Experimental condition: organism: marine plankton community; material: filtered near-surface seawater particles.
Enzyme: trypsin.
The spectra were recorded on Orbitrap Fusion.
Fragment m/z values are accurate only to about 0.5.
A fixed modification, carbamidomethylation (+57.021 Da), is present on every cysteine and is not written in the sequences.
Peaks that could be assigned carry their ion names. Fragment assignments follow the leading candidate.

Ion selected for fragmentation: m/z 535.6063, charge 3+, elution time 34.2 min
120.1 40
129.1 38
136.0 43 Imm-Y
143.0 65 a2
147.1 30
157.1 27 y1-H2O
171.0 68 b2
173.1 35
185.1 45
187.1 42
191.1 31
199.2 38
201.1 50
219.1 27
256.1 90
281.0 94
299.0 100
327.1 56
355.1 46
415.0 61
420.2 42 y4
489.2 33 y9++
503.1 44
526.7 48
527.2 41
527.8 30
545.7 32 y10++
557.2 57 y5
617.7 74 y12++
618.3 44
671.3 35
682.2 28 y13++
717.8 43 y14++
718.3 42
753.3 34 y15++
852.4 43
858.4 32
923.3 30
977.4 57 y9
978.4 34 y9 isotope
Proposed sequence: VAAEGSIGSYIHTGSR
Match probability: 0.99
Competing matches: nothing close
Modifications: none
Calculated mass: 1603.7954 Da
Precursor mass error: +1.0 ppm
Share of listed intensity explained: 34%
Bonds covered: 8 of 15
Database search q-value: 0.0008